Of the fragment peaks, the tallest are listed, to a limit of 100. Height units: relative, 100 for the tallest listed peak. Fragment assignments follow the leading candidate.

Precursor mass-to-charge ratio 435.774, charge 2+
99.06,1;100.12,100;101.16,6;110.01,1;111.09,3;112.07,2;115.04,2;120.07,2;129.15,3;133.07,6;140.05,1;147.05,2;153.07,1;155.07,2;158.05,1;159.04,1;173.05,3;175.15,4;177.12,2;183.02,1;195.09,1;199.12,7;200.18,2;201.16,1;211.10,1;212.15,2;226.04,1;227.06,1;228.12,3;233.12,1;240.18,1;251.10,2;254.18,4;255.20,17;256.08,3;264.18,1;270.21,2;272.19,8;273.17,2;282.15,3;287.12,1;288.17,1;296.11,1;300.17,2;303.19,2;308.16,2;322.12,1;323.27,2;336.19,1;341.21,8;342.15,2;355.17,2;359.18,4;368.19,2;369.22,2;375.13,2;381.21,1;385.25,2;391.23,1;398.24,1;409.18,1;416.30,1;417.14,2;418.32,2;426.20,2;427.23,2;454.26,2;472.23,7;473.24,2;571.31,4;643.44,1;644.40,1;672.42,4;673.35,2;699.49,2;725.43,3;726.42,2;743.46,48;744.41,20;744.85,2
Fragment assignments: 175.15 = y1; 228.12 = b2; 341.21 = b3; 454.26 = b4
Proposed sequence: VQLLLER
Match confidence: 30%
Could also be: QLRSLPR as its M+1 isotope 15%

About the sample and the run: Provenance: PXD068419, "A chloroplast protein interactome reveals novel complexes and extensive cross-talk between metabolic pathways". Sample origin: Chlamydomonas reinhardtii. Experimental condition: material: cells; genotype: expressing Venus-3xFLAG-tagged chloroplast protein; treatment: anti-FLAG affinity purification; medium: TP medium, air bubbling, 150 umol photons m-2 s-1 light; extract: FLAG pull-down eluate, in-gel tryptic digest. Digestion was done with trypsin. Spectrometer: Orbitrap Fusion Lumos. Fragment masses are of low resolution, good to about 0.5 m/z.